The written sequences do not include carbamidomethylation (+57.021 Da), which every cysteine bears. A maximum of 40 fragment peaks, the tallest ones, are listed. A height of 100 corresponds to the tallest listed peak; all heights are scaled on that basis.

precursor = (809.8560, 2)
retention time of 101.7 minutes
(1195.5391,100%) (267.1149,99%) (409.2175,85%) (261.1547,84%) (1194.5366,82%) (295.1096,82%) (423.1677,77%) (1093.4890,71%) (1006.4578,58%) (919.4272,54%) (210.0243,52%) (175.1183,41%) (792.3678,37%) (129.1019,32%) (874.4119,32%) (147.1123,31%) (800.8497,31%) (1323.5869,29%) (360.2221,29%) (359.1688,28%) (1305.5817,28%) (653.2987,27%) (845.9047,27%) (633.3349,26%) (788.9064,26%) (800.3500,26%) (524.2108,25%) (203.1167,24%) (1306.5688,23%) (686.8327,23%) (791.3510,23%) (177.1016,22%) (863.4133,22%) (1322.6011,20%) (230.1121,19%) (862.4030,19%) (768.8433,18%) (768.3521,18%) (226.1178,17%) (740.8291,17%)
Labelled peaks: -
First choice: no reliable match

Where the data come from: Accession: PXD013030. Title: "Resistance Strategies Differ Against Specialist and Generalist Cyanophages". Proteolytic enzyme: trypsin. Acquisition details: instrument Q Exactive, fragmentation HCD.